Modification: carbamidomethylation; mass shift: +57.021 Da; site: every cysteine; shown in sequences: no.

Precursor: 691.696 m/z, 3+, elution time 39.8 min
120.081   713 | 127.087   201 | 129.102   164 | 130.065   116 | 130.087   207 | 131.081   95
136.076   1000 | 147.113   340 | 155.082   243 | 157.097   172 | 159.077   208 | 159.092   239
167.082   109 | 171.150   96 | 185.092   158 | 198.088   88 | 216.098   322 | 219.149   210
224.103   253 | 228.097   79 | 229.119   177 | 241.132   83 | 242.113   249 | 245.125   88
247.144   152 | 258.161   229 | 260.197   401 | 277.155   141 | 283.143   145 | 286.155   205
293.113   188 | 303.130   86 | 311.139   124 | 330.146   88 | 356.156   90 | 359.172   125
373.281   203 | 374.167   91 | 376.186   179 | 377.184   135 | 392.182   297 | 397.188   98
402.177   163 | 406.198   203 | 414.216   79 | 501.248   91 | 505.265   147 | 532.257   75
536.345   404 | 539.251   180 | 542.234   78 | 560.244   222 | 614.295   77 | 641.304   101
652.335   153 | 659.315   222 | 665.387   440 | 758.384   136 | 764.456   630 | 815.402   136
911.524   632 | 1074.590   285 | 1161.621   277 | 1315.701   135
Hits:
1. ASSQWVVGPSYFVEYLIK (99%)
PTMs: none; Matched intensity: 92%; Cleavages seen: 15 of 17; Precursor neutral mass: 2072.066 Da
What each peak is:
| m/z | ion |
|---|---|
| 120.081 | imm(F) |
| 127.087 | int(GP-CO) |
| 129.102 | y1-H2O |
| 130.087 | y1-NH3 |
| 131.081 | a2 |
| 136.076 | imm(Y) |
| 147.113 | y1 |
| 155.082 | int(GP) |
| 157.097 | int(VG) |
| 159.077 | b2 |
| 159.092 | imm(W) |
| 167.082 | int(PS-H2O) |
| 185.092 | int(PS) |
| 198.088 | int(SQ-H2O) |
| 216.098 | int(SQ) |
| 219.149 | int(FV-CO) |
| 224.103 | int(GPS-H2O) |
| 228.097 | b3-H2O |
| 229.119 | int(VE) |
| 242.113 | int(GPS) |
| 247.144 | int(FV) |
| 258.161 | int(WV-CO) |
| 260.197 | y2 |
| 277.155 | int(YL) |
| 283.143 | int(YF-CO) |
| 286.155 | int(WV) |
| 293.113 | int(EY) |
| 303.130 | int(SSQ) |
| 311.139 | int(YF) |
| 356.156 | b4-H2O |
| 373.281 | y3 |
| 374.167 | b4 |
| 376.186 | int(FVE) |
| 392.182 | int(VEY) |
| 402.177 | int(SQW) |
| 406.198 | int(EYL) |
| 414.216 | int(QWV) |
| 501.248 | int(SQWV) |
| 505.265 | int(VEYL) |
| 536.345 | y4 |
| 539.251 | int(YFVE) |
| 542.234 | b5-H2O |
| 560.244 | b5 |
| 641.304 | b6-H2O |
| 659.315 | b6 |
| 665.387 | y5 |
| 758.384 | b7 |
| 764.456 | y6 |
| 815.402 | b8 |
| 911.524 | y7 |
| 1074.590 | y8 |
| 1161.621 | y9 |
| 1315.701 | y11 |

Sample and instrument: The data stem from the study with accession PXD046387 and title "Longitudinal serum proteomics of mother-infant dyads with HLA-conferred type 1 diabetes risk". Sampled organism(s): Homo sapiens. The sample: material: serum; clinical group: HLA-conferred type 1 diabetes risk; time: time of delivery. Peptides were generated by digestion with trypsin. Precursors were fragmented using HCD; instrument: Q Exactive HF.